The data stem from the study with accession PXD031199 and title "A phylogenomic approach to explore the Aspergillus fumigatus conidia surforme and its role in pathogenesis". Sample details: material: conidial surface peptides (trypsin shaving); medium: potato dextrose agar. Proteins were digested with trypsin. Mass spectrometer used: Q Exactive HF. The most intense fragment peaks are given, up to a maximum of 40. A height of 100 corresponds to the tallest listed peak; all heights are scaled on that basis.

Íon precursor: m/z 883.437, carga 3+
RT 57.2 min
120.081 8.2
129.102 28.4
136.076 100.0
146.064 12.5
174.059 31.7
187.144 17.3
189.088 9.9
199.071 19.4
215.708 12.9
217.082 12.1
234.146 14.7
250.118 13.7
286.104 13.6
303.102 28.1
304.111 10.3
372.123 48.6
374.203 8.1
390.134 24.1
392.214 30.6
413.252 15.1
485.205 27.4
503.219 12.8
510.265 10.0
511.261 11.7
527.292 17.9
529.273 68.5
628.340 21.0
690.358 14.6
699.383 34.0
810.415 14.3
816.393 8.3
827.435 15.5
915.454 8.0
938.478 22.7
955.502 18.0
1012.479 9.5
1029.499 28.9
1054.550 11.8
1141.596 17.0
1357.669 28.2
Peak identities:
ion	m/z
y2+	234.146
y4+	392.214
y5+	529.273
y6+	628.340
y7+	699.383
y8+	827.435
y9+	955.502
y10+	1054.550
y11+	1141.596
y13+	1357.669
y15++	810.415
b1+	174.059
b2+	303.102
b3+	390.134
b4+	503.219
b7+	816.393
b8+	915.454
b9+	1029.499
y1-H2O+	129.102
y4-H2O+	374.203
y5-H2O+	511.261
y9-NH3+	938.478
b3-H2O+	372.123
b4-H2O+	485.205
b9-NH3+	1012.479
a1+	146.064
int(TS)	189.088
int(ES-H2O)	199.071
int(ES)	217.082
int(KQGV)	413.252
Y immonium	136.076
Interpretation: (+42.01)-MESIKQGVNYVSESVQQAVHGTSK, probability 0.99
Modifications: acetylation on the N-terminus | Calculated mass: 2647.2912 Da | Intensity explained: 86% | Cleavages seen: 17 of 23 | Order not shown by the fragments: K5-G7, Y10-V11, S12-E13, G21-T22, S23-K24